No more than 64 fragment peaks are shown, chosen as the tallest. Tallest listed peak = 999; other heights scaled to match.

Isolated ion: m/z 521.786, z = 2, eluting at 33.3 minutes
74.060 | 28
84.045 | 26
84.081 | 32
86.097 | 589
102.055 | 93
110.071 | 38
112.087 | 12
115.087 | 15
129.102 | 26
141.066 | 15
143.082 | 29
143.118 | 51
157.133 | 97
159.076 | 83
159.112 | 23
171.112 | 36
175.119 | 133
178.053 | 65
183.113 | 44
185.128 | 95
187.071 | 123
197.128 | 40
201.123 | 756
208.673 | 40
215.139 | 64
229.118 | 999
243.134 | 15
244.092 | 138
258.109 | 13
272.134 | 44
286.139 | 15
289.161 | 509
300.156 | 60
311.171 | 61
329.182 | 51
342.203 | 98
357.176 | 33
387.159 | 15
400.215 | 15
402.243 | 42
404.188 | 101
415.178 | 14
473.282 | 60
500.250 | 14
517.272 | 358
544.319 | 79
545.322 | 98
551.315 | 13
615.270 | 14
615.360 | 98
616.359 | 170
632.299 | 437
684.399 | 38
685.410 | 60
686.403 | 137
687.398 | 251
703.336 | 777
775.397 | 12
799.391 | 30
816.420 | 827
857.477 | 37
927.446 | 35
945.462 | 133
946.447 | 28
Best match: ADGLAAAAGAVR
Conf.: 99%
Modifications: none; Monoisotopic mass: 1041.5567 Da; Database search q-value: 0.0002; From protein: L-threonylcarbamoyladenylate synthase (RAM_39985, A0A9R0UCW5); Residues: 14-25; Protein's organism: Amycolatopsis mediterranei; Neutral mass: 1041.557 Da; Order taken from the database: A1-D2, G9-V11
Peak annotations:
74.060 | 28 (n/a)
84.045 | 26 (n/a)
84.081 | 32 (n/a)
86.097 | 589 (imm(L/I))
102.055 | 93 (n/a)
110.071 | 38 (n/a)
112.087 | 12 (imm(R-NH3))
115.087 | 15 (n/a)
129.102 | 26 (n/a)
141.066 | 15 (n/a)
143.082 | 29 (n/a)
143.118 | 51 (n/a)
157.133 | 97 (n/a)
159.076 | 83 (a2)
159.112 | 23 (n/a)
171.112 | 36 (n/a)
175.119 | 133 (y1)
178.053 | 65 (n/a)
183.113 | 44 (n/a)
185.128 | 95 (n/a)
187.071 | 123 (b2)
197.128 | 40 (n/a)
201.123 | 756 (n/a)
208.673 | 40 (n/a)
215.139 | 64 (n/a)
229.118 | 999 (n/a)
243.134 | 15 (n/a)
244.092 | 138 (b3)
258.109 | 13 (n/a)
272.134 | 44 (n/a)
286.139 | 15 (n/a)
289.161 | 509 (n/a)
300.156 | 60 (n/a)
311.171 | 61 (n/a)
329.182 | 51 (a4)
342.203 | 98 (n/a)
357.176 | 33 (b4)
387.159 | 15 (n/a)
400.215 | 15 (n/a)
402.243 | 42 (y4)
404.188 | 101 (n/a)
415.178 | 14 (n/a)
473.282 | 60 (y5)
500.250 | 14 (n/a)
517.272 | 358 (n/a)
544.319 | 79 (y6)
545.322 | 98 (n/a)
551.315 | 13 (n/a)
615.270 | 14 (n/a)
615.360 | 98 (y7)
616.359 | 170 (n/a)
632.299 | 437 (n/a)
684.399 | 38 (n/a)
685.410 | 60 (n/a)
686.403 | 137 (n/a)
687.398 | 251 (n/a)
703.336 | 777 (n/a)
775.397 | 12 (n/a)
799.391 | 30 (n/a)
816.420 | 827 (n/a)
857.477 | 37 (n/a)
927.446 | 35 (n/a)
945.462 | 133 (n/a)
946.447 | 28 (n/a)
Likely interfering peptide: VEIADIDNR, 2+, precursor 522.77. Ions: b2 229.118, y2 289.161, b3 342.203, y3 404.188, y4 517.272, y5 632.299, y6 703.336, y7 816.420, y8 945.462

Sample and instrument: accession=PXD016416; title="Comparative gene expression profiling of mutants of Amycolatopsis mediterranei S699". The material is from Amycolatopsis mediterranei S699. Sample conditions: material: cells. Protease for the digest: trypsin. Acquisition instrument: Q Exactive.